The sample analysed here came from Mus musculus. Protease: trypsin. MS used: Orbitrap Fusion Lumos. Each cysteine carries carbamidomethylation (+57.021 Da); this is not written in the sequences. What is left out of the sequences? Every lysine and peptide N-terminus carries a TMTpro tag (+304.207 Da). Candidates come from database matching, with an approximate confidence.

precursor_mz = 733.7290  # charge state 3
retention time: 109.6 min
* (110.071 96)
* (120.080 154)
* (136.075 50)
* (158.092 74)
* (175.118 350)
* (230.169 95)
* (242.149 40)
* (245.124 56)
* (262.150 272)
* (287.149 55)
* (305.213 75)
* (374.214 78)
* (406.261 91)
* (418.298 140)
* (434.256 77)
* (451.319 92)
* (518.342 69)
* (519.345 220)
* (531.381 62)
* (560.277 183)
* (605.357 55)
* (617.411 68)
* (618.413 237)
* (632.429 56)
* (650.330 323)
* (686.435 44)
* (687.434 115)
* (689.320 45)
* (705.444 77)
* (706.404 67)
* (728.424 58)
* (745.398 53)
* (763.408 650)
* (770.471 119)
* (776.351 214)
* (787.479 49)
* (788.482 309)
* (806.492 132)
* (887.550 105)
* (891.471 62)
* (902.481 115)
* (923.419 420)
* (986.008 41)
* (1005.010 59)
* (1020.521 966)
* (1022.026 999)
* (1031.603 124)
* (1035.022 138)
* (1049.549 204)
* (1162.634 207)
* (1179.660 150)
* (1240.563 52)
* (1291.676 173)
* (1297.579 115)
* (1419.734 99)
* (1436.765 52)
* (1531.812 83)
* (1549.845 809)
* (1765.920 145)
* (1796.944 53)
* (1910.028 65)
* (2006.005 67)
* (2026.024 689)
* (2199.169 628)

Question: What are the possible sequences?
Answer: ETDLQELFRPFGSISR
Conf.: 99%

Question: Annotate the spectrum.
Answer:
ion	m/z
b6+	1020.521
y13+	1549.845
b4+	763.408
p+	2199.169
y1+	175.118
b3+	650.330
y2+	262.150
y10-NH3+	1162.634
y9-NH3+	1049.549
y11-NH3+	1291.676
imm. F	120.080
y10+	1179.660
y15+	1765.920
y8-NH3+	902.481
b9-NH3+	1419.734
a1+	406.261
b1+	434.256
whole tag	305.213
y1-NH3+	158.092
b5+	891.471
y2-NH3+	245.124
b4-H2O+	745.398
b9+	1436.765
internal LQ	242.149
Likely also present: TLVSTVGSMVFSEGEAQR, charge 3, m/z 734.72; its peaks: y3+ 374.214, b2+ 519.345, y5+ 560.277, b3+ 618.413, y6+ 689.320, b4+ 705.444, y7+ 776.351, b5+ 806.492, y8+ 923.419, y11+ 1240.563, y12+ 1297.579